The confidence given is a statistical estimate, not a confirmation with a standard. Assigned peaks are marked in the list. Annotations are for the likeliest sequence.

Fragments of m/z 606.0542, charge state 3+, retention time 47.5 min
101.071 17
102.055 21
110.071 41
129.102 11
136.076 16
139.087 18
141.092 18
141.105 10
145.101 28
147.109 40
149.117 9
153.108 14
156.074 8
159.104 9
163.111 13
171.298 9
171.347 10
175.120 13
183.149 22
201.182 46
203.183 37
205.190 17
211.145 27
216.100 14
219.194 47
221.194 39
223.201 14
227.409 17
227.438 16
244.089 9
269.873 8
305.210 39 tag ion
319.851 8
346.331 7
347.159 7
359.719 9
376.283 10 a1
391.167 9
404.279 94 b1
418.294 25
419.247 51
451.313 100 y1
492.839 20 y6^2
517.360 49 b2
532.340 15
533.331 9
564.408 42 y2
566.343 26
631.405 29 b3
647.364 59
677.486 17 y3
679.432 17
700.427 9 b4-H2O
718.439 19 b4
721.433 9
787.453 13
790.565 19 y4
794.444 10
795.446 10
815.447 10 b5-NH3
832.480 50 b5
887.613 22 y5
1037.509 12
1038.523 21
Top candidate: [+304.2054]-VLNSNPPLIIK[+304.2054]
Certainty: 99%
Next best: none
Modified residues: an iTRAQ 8-plex tag on the N-terminus and an iTRAQ 8-plex tag on K11 | Theoretical neutral mass: 1815.1443 Da | Error: -2.0 ppm | Cleavages seen: 10 of 10 | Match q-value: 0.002 | Measured neutral mass: 1815.141 Da | Residues whose order the peaks leave open: none

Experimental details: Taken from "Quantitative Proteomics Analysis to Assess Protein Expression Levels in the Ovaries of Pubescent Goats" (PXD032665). Origin (species): Capra hircus. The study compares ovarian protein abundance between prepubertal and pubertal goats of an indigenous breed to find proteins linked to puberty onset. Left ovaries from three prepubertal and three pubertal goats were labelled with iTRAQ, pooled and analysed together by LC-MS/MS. Conditions of this sample: strain: Anhui white goat; material: ovary; itraq mix: prepubertal and pubertal ovaries. Digestion was done with trypsin. MS instrument: Q Exactive HF.